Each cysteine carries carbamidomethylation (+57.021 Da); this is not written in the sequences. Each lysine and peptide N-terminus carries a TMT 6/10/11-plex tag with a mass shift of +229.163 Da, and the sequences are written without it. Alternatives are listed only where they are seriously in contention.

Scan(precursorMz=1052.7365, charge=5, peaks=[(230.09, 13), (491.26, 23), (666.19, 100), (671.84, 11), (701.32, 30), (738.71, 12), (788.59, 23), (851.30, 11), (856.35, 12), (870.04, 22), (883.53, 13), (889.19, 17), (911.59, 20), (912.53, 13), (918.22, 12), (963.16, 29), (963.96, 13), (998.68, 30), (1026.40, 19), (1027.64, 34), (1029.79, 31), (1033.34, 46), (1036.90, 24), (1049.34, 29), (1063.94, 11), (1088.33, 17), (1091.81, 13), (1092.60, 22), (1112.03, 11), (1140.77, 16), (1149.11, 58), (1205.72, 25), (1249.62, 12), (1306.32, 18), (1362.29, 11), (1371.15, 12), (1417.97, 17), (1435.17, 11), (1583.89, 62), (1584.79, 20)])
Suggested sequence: no confident match

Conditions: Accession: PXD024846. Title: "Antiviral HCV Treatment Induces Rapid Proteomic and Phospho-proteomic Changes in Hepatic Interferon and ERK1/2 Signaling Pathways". Species of origin: Homo sapiens. Sample conditions: material: liver biopsy; clinical group: chronic hepatitis C virus infection; treatment: before and after direct-acting antiviral therapy mixed in TMT plex. Mass spectrometer: Orbitrap Fusion. Low-resolution MS/MS; allow 0.5 m/z on fragment masses.